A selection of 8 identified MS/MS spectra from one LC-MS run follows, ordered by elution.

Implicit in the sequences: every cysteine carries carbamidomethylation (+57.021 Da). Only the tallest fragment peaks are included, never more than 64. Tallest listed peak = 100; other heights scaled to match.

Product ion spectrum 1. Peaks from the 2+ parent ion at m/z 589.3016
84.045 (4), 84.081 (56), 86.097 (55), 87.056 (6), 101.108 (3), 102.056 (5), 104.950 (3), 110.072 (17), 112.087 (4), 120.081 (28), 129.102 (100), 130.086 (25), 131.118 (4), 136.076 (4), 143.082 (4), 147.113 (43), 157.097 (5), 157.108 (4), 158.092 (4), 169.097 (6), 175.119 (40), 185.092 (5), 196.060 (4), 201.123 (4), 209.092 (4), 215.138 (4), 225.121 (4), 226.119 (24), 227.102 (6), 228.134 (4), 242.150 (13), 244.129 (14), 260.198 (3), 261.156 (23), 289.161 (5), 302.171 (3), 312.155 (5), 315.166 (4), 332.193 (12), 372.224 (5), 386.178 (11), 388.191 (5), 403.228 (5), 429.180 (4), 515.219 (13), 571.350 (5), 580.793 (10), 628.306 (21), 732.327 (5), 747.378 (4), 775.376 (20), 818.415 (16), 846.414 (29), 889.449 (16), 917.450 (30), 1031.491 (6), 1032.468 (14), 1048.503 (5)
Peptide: RNDEIFAANK
Assignment confidence: 99%
Intensity explained: 73%
Taxon: Myxococcus xanthus
Measured neutral mass: 1176.589 Da
Assigned peaks:
84.045 4 immonium E-H2O
84.081 56 immonium K-NH3
86.097 55 immonium L/I
87.056 6 immonium N
101.108 3 immonium K
102.056 5 immonium E
104.950 3 none
110.072 17 none
112.087 4 immonium R-NH3
120.081 28 immonium F
129.102 100 y1-H2O+
130.086 25 y1-NH3+
131.118 4 none
136.076 4 none
143.082 4 internal AA
147.113 43 y1+
157.097 5 none
157.108 4 none
158.092 4 none
169.097 6 none
175.119 40 none
185.092 5 none
196.060 4 none
201.123 4 none
209.092 4 none
215.138 4 none
225.121 4 none
226.119 24 none
227.102 6 none
228.134 4 none
242.150 13 none
244.129 14 y2-NH3+
260.198 3 none
261.156 23 y2+
289.161 5 none
302.171 3 none
312.155 5 none
315.166 4 y3-NH3+
332.193 12 y3+
372.224 5 none
386.178 11 b3+
388.191 5 b6++
403.228 5 y4+
429.180 4 none
515.219 13 b4+
571.350 5 none
580.793 10 p-NH3++
628.306 21 b5+
732.327 5 none
747.378 4 a6+
775.376 20 b6+
818.415 16 a7+
846.414 29 b7+
889.449 16 y8-H2O+
917.450 30 b8+
1031.491 6 b9+
1032.468 14 none
1048.503 5 none

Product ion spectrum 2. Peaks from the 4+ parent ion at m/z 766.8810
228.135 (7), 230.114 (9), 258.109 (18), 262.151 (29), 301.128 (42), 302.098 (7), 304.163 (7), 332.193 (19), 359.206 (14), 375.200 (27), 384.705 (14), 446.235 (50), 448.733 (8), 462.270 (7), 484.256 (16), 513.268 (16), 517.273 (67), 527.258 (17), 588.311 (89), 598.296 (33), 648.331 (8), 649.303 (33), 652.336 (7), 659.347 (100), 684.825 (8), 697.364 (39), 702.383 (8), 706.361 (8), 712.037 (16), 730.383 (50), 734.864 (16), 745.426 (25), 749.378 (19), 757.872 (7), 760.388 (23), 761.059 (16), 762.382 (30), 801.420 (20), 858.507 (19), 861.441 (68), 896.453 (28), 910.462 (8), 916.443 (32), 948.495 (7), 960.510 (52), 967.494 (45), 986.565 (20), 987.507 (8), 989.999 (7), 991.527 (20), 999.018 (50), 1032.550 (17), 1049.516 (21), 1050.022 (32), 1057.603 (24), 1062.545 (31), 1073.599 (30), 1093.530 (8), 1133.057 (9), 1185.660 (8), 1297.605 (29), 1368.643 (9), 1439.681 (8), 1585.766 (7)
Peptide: VAGGGGQAVAQAPGTEKPQAGSSAADAAAAAAAER
Assignment confidence: 90%
Intensity explained: 49%
Taxon: Myxococcus xanthus
Measured neutral mass: 3063.495 Da
Assigned peaks:
228.135 7 b3+
230.114 9 internal SAA
258.109 18 internal AAD
262.151 29 none
301.128 42 none
302.098 7 none
304.163 7 y2+
332.193 19 none
359.206 14 none
375.200 27 y3+
384.705 14 none
446.235 50 y4+
448.733 8 none
462.270 7 none
484.256 16 none
513.268 16 internal PGTEK
517.273 67 y5+
527.258 17 b7+
588.311 89 y6+
598.296 33 b8+
648.331 8 none
649.303 33 none
652.336 7 none
659.347 100 y7+
684.825 8 none
697.364 39 b9+
702.383 8 none
706.361 8 none
712.037 16 none
730.383 50 y8+
734.864 16 none
745.426 25 none
749.378 19 none
757.872 7 none
760.388 23 none
761.059 16 none
762.382 30 p-H2O++++
801.420 20 y9+
858.507 19 none
861.441 68 none
896.453 28 b11+
910.462 8 none
916.443 32 y10+
948.495 7 none
960.510 52 none
967.494 45 b12+
986.565 20 none
987.507 8 none
989.999 7 none
991.527 20 none
999.018 50 none
1032.550 17 none
1049.516 21 y23++
1050.022 32 y23++ isotope
1057.603 24 none
1062.545 31 none
1073.599 30 none
1093.530 8 none
1133.057 9 none
1185.660 8 none
1297.605 29 none
1368.643 9 none
1439.681 8 none
1585.766 7 y18+

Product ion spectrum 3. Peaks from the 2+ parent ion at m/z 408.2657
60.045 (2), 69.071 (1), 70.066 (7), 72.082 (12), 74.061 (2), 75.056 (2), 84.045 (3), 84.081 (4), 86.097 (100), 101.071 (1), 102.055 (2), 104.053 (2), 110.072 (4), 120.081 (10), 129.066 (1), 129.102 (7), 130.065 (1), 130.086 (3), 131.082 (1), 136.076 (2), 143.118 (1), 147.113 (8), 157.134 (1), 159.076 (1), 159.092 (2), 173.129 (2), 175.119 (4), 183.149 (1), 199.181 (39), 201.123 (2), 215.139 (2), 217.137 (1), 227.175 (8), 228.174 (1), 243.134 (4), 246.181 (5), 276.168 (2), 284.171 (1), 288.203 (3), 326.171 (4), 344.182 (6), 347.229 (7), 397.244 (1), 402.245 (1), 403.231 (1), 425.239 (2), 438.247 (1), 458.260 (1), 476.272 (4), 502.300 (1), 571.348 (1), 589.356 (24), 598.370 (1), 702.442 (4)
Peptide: LILETVK
Assignment confidence: 99%
Intensity explained: 80%
Taxon: Myxococcus xanthus
Measured neutral mass: 814.517 Da
Assigned peaks:
60.045 2 none
69.071 1 none
70.066 7 none
72.082 12 immonium V
74.061 2 immonium T
75.056 2 none
84.045 3 immonium E-H2O
84.081 4 immonium K-NH3
86.097 100 immonium L/I
101.071 1 none
102.055 2 immonium E
104.053 2 none
110.072 4 none
120.081 10 none
129.066 1 none
129.102 7 y1-H2O+
130.065 1 none
130.086 3 y1-NH3+
131.082 1 none
136.076 2 none
143.118 1 none
147.113 8 y1+
157.134 1 none
159.076 1 none
159.092 2 none
173.129 2 internal TV-CO
175.119 4 none
183.149 1 none
199.181 39 a2+
201.123 2 internal TV
215.139 2 internal LE-CO
217.137 1 none
227.175 8 b2+
228.174 1 none
243.134 4 internal LE
246.181 5 y2+
276.168 2 none
284.171 1 none
288.203 3 none
326.171 4 internal LET-H2O
344.182 6 internal LET
347.229 7 y3+
397.244 1 none
402.245 1 none
403.231 1 none
425.239 2 none
438.247 1 none
458.260 1 y4-H2O+
476.272 4 y4+
502.300 1 none
571.348 1 y5-H2O+
589.356 24 y5+
598.370 1 none
702.442 4 y6+

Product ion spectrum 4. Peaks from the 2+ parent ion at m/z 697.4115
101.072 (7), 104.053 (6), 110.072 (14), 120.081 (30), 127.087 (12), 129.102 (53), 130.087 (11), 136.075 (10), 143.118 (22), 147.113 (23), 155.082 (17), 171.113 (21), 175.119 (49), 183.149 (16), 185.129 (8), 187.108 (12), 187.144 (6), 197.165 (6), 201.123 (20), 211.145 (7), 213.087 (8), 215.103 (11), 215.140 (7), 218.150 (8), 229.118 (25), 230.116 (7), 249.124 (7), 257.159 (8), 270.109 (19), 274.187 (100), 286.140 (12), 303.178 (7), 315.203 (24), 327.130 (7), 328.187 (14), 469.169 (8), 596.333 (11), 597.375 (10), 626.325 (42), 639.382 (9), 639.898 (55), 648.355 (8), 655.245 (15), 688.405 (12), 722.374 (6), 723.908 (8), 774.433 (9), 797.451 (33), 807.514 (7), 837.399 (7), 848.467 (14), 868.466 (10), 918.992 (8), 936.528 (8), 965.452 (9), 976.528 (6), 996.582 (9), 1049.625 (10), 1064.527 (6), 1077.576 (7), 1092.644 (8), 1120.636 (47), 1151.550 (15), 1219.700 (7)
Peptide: DLVIRPLPSEVR
Assignment confidence: 99%
Intensity explained: 40%
Taxon: Myxococcus xanthus
Measured neutral mass: 1392.808 Da
Assigned peaks:
101.072 7 none
104.053 6 none
110.072 14 none
120.081 30 none
127.087 12 none
129.102 53 none
130.087 11 none
136.075 10 none
143.118 22 none
147.113 23 none
155.082 17 none
171.113 21 none
175.119 49 y1+
183.149 16 none
185.129 8 none
187.108 12 none
187.144 6 none
197.165 6 none
201.123 20 a2+
211.145 7 none
213.087 8 none
215.103 11 none
215.140 7 none
218.150 8 none
229.118 25 b2+
230.116 7 none
249.124 7 none
257.159 8 y2-NH3+
270.109 19 none
274.187 100 y2+
286.140 12 none
303.178 7 none
315.203 24 none
327.130 7 none
328.187 14 b3+
469.169 8 none
596.333 11 none
597.375 10 b5+
626.325 42 none
639.382 9 none
639.898 55 y11++
648.355 8 none
655.245 15 none
688.405 12 p-H2O++
722.374 6 none
723.908 8 none
774.433 9 none
797.451 33 y7+
807.514 7 b7+
837.399 7 none
848.467 14 none
868.466 10 none
918.992 8 none
936.528 8 y8-NH3+
965.452 9 none
976.528 6 none
996.582 9 none
1049.625 10 none
1064.527 6 none
1077.576 7 none
1092.644 8 a10+
1120.636 47 b10+
1151.550 15 none
1219.700 7 b11+
Probably mixed in: AVFTQTVTSLEAK, charge 2, m/z 697.88; its peaks: y1+ 147.11, b2+ 171.11, y2+ 218.15, y6+ 648.36, y8+ 848.47, y9+ 976.53, y10+ 1077.58

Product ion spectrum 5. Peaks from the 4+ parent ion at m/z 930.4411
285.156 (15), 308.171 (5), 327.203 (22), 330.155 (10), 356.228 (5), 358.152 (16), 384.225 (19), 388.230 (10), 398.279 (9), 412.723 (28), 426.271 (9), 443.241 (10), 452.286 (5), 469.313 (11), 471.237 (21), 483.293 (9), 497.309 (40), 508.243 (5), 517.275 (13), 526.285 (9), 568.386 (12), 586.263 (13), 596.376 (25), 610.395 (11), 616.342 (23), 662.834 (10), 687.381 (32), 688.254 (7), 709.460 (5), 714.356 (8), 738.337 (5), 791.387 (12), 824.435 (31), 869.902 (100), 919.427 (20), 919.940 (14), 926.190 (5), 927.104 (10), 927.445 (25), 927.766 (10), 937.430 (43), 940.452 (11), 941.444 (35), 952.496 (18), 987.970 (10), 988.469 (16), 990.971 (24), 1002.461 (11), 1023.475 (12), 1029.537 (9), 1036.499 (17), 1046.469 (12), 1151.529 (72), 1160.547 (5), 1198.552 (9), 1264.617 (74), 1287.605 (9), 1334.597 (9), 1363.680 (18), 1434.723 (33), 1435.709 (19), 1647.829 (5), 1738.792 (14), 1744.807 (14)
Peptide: GGGWLDKPEPATAETYAHVPDSDASDVQHAVEAAAR
Assignment confidence: 90%
Intensity explained: 50%
Taxon: Myxococcus xanthus
Measured neutral mass: 3717.735 Da
Assigned peaks:
285.156 15 none
308.171 5 internal AHV
327.203 22 none
330.155 10 a4+
356.228 5 none
358.152 16 b4+
384.225 19 none
388.230 10 y4+
398.279 9 none
412.723 28 y8++
426.271 9 none
443.241 10 a5+
452.286 5 none
469.313 11 none
471.237 21 b5+
483.293 9 none
497.309 40 none
508.243 5 none
517.275 13 y5+
526.285 9 y10++
568.386 12 none
586.263 13 b6+
596.376 25 none
610.395 11 none
616.342 23 y6+
662.834 10 y13++
687.381 32 y7+
688.254 7 none
709.460 5 none
714.356 8 b7+
738.337 5 none
791.387 12 none
824.435 31 y8+
869.902 100 y17++
919.427 20 y18++
919.940 14 none
926.190 5 p-NH3++++
927.104 10 y27+++
927.445 25 y27+++ isotope
927.766 10 none
937.430 43 none
940.452 11 b9+
941.444 35 b18++
952.496 18 y9+
987.970 10 y19++
988.469 16 y19++ isotope
990.971 24 b19++
1002.461 11 y29+++
1023.475 12 y20++
1029.537 9 none
1036.499 17 none
1046.469 12 none
1151.529 72 none
1160.547 5 none
1198.552 9 none
1264.617 74 none
1287.605 9 none
1334.597 9 b26++
1363.680 18 none
1434.723 33 none
1435.709 19 none
1647.829 5 none
1738.792 14 y17+
1744.807 14 b17+

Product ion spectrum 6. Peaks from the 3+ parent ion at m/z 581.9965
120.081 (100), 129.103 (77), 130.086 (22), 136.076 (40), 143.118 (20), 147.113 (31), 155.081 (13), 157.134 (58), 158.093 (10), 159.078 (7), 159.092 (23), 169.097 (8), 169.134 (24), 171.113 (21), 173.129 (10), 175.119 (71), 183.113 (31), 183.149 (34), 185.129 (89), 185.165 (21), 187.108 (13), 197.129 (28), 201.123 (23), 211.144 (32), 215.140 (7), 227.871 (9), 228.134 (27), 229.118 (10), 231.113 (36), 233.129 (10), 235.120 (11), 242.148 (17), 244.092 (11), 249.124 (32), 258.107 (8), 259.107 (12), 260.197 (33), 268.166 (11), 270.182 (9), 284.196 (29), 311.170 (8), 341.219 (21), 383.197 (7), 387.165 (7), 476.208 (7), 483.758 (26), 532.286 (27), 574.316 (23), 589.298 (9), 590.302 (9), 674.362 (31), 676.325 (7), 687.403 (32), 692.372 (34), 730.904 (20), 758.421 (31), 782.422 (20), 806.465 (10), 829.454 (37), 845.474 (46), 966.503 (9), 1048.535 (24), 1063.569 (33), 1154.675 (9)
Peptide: IAVLGLNPHAGEGGLLGR
Assignment confidence: 90%
Intensity explained: 35%
Taxon: Myxococcus xanthus
Measured neutral mass: 1742.968 Da
Assigned peaks:
120.081 100 none
129.103 77 none
130.086 22 none
136.076 40 none
143.118 20 none
147.113 31 none
155.081 13 none
157.134 58 a2+
158.093 10 y1-NH3+
159.078 7 none
159.092 23 none
169.097 8 none
169.134 24 none
171.113 21 none
173.129 10 none
175.119 71 y1+
183.113 31 none
183.149 34 none
185.129 89 b2+
185.165 21 none
187.108 13 none
197.129 28 none
201.123 23 none
211.144 32 none
215.140 7 none
227.871 9 none
228.134 27 internal GGL
229.118 10 none
231.113 36 none
233.129 10 none
235.120 11 none
242.148 17 none
244.092 11 internal GEG
249.124 32 none
258.107 8 internal AGE
259.107 12 none
260.197 33 none
268.166 11 none
270.182 9 internal VLG
284.196 29 b3+
311.170 8 none
341.219 21 internal AVLG
383.197 7 none
387.165 7 none
476.208 7 none
483.758 26 y10++
532.286 27 y11++
574.316 23 none
589.298 9 none
590.302 9 none
674.362 31 y14++
676.325 7 none
687.403 32 none
692.372 34 none
730.904 20 y15++
758.421 31 y8+
782.422 20 none
806.465 10 none
829.454 37 y9+
845.474 46 none
966.503 9 y10+
1048.535 24 none
1063.569 33 y11+
1154.675 9 none
Probably mixed in: EFQGKPLVSALQADLK, charge 3, m/z 581.99; its peaks: y1+ 147.11, y2+ 260.20, y5+ 574.32, y6+ 687.40, y8+ 845.47, y11+ 1154.68

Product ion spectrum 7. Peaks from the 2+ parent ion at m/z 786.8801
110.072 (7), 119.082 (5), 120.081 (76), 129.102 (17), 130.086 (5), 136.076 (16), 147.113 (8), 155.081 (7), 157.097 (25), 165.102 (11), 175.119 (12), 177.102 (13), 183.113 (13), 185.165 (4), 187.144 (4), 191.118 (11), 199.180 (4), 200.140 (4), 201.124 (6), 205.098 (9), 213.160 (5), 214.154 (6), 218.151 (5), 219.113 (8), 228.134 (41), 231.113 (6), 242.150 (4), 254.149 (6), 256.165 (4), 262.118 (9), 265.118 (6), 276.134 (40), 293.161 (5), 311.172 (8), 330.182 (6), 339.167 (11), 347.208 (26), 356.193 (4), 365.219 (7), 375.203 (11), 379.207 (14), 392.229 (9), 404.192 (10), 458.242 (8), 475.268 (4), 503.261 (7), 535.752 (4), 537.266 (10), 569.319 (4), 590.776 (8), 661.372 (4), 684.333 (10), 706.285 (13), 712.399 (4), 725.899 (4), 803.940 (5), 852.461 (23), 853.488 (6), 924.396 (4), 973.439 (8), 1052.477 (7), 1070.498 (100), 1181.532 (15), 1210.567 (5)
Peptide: VGAFQPGMTFGDFAK
Assignment confidence: 99%
Intensity explained: 65%
Taxon: Myxococcus xanthus
Measured neutral mass: 1571.746 Da
Assigned peaks:
110.072 7 none
119.082 5 none
120.081 76 immonium F
129.102 17 a2+
130.086 5 y1-NH3+
136.076 16 none
147.113 8 y1+
155.081 7 internal PG
157.097 25 b2+
165.102 11 none
175.119 12 none
177.102 13 internal FG-CO
183.113 13 none
185.165 4 none
187.144 4 none
191.118 11 internal AF-CO
199.180 4 none
200.140 4 a3+
201.124 6 y2-NH3+
205.098 9 internal FG
213.160 5 none
214.154 6 none
218.151 5 y2+
219.113 8 internal AF
228.134 41 b3+
231.113 6 none
242.150 4 none
254.149 6 none
256.165 4 none
262.118 9 none
265.118 6 none
276.134 40 internal FQ
293.161 5 none
311.172 8 none
330.182 6 none
339.167 11 none
347.208 26 y3-H2O+
356.193 4 none
365.219 7 y3+
375.203 11 b4+
379.207 14 none
392.229 9 none
404.192 10 internal GAFQ
458.242 8 none
475.268 4 a5+
503.261 7 b5+
535.752 4 y10++
537.266 10 y5+
569.319 4 none
590.776 8 y11-H2O++
661.372 4 none
684.333 10 y6+
706.285 13 none
712.399 4 none
725.899 4 none
803.940 5 none
852.461 23 none
853.488 6 none
924.396 4 none
973.439 8 y9+
1052.477 7 none
1070.498 100 y10+
1181.532 15 y11-NH3+
1210.567 5 none

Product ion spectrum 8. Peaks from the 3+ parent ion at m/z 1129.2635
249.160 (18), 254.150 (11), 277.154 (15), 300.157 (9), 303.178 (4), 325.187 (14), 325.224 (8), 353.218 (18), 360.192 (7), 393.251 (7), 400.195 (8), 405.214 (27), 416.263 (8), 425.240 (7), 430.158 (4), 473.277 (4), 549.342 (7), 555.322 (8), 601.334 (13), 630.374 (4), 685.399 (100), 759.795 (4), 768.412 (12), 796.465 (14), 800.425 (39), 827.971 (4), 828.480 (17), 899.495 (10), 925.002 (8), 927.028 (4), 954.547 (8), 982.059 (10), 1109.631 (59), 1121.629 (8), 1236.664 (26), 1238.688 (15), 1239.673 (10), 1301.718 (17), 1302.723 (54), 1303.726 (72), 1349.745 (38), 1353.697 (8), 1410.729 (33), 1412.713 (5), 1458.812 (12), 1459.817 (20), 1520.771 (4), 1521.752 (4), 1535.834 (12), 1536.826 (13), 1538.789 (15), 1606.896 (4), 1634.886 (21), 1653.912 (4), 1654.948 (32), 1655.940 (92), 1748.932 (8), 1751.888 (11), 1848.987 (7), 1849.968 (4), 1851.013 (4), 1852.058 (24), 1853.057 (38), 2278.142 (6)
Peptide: VAEVALGRPDIDIWVNVQGDEPLVDPATLQR
Assignment confidence: 99%
Intensity explained: 45%
Taxon: Myxococcus xanthus
Measured neutral mass: 3384.769 Da
Assigned peaks:
249.160 18 none
254.150 11 none
277.154 15 none
300.157 9 b3+
303.178 4 y2+
325.187 14 none
325.224 8 none
353.218 18 none
360.192 7 none
393.251 7 none
400.195 8 internal WVN
405.214 27 none
416.263 8 y3+
425.240 7 internal PLVD
430.158 4 internal QGDE
473.277 4 none
549.342 7 none
555.322 8 y10++
601.334 13 none
630.374 4 none
685.399 100 y6+
759.795 4 none
768.412 12 b14++
796.465 14 b8+
800.425 39 y7+
827.971 4 none
828.480 17 none
899.495 10 y8+
925.002 8 none
927.028 4 none
954.547 8 none
982.059 10 none
1109.631 59 y10+
1121.629 8 b11+
1236.664 26 b12+
1238.688 15 y11+
1239.673 10 none
1301.718 17 none
1302.723 54 none
1303.726 72 none
1349.745 38 b13+
1353.697 8 y12+
1410.729 33 y13+
1412.713 5 none
1458.812 12 none
1459.817 20 none
1520.771 4 y14-H2O+
1521.752 4 y14-NH3+
1535.834 12 b14+
1536.826 13 b14+ isotope
1538.789 15 y14+
1606.896 4 a15+
1634.886 21 b15+
1653.912 4 none
1654.948 32 none
1655.940 92 none
1748.932 8 b16+
1751.888 11 y16+
1848.987 7 none
1849.968 4 none
1851.013 4 none
1852.058 24 none
1853.057 38 none
2278.142 6 none

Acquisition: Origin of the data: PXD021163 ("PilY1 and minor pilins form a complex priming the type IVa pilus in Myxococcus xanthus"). The biological material was derived from Myxococcus xanthus DK 1622. The sample: strain: DK1622 derivative. Cleaved with trypsin. MS/MS acquired on Q Exactive.